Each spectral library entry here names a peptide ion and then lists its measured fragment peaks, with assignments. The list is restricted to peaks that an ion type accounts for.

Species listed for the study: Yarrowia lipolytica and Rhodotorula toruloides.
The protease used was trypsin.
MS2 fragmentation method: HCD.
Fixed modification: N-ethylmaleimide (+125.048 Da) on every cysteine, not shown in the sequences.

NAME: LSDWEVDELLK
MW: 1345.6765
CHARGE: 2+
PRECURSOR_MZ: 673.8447
147.111	0.13 <y_1>
159.090	0.18 <imm. W>
173.127	0.28 <a_2>
201.122	0.36 <b_2>
260.195	0.08 <y_2>
274.118	0.18 <int. DW-28>
298.138	0.22 <b_3-18>
302.112	0.13 <int. DW>
316.148	0.27 <b_3>
502.324	0.10 <y_4>
507.759	0.08 <y_8-17^2>
516.275	0.11 <y_8^2>
617.349	0.32 <y_5>
631.272	0.12 <b_5>
664.837	0.14 <parent-18^2>
716.417	0.68 <y_6>
845.460	0.98 <y_7>
1031.540	0.68 <y_8>
1146.566	1.00 <y_9>
1215.586	0.12 <y_10-18>
1233.598	0.82 <y_10>
ID confidence: very high

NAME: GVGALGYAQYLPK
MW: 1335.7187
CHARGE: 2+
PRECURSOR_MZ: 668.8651
129.101	0.22 <a_2>
136.074	0.17 <imm. Y>
147.111	0.05 <y_1>
157.096	0.07 <b_2>
214.117	0.22 <b_3>
244.164	0.30 <y_2>
257.159	0.17 <a_4>
285.154	0.21 <b_4>
299.169	0.11 <int. GALG>
357.248	0.08 <y_3>
370.243	0.19 <a_5>
398.238	0.10 <b_5>
520.309	0.05 <y_4>
526.792	0.06 <y_9^2>
648.367	0.07 <y_5>
659.858	0.07 <parent-18^2>
702.392	0.04 <y_6-17>
719.408	0.19 <y_6>
882.471	0.17 <y_7>
939.492	1.00 <y_8>
1052.575	0.46 <y_9>
1075.544	0.05 <b_11-18>
1093.571	0.05 <b_11>
1180.634	0.26 <y_11>
ID confidence: very high